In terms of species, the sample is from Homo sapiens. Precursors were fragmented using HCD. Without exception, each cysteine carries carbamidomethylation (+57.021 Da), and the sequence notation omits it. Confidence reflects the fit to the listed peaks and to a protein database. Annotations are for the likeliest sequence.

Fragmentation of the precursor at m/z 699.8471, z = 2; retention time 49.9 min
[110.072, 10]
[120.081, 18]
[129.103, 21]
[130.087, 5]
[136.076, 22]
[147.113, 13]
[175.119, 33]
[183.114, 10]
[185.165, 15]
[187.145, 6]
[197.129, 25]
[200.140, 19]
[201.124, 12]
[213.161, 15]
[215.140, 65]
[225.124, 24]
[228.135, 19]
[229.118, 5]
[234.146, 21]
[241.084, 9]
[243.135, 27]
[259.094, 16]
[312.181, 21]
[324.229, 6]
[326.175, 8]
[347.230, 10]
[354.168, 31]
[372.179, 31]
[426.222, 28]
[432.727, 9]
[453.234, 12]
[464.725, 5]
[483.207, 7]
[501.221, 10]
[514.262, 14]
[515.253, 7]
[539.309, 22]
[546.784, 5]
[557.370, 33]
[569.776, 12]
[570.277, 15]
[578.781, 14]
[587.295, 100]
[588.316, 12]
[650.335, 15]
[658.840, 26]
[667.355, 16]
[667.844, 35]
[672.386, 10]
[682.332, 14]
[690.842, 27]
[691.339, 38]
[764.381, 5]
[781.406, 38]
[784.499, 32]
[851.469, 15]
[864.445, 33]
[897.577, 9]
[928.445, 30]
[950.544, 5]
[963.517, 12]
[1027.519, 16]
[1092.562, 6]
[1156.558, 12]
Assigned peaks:
a(2) 215.140
precursor-NH3++ 691.339
y(6) 781.406
precursor-CH4SO++ 667.844
y(1) 175.119
y(7)-CH4SO 864.445
b(3) 372.179
b(3)-H2O 354.168
y(7) 928.445
y(3) 426.222
precursor-H2O++ 690.842
b(2) 243.135
b(2)-H2O 225.124
y(4) 539.309
y(2) 312.181
int LN-CO 200.140
int LN 228.135
y(8) 1027.519
y(9)-H2O++ 13C 570.277
y(5)-NH3 650.335
y(9)++ 578.781
y(8)++ 514.262
y(9)-H2O++ 569.776
int EV-CO 201.124
b(4)-H2O 453.234
y(9) 1156.558
y(8)-CH4SO 963.517
imm. H 110.072
y(7)-CH4SO++ 432.727
y(9)-CH4SO 1092.562
y(6)-NH3 764.381
y(9)-CH4SO++ 546.784
y(7)++ 464.725
int EV 229.118
Top candidate: EIEVM(ox)NQLNHR
ID confidence: 0.99
Monoisotopic mass: 1397.6721 Da; Precursor mass error: +5.4 ppm; Intensity explained: 58%; Protein: Myosin light chain kinase 2, skeletal/cardiac muscle (MYLK2, Q9H1R3); Residues: 330-340; Organism: Homo sapiens; Precursor neutral mass: 1397.680 Da; Residues the ladder does not order: E1-I2, N6-Q7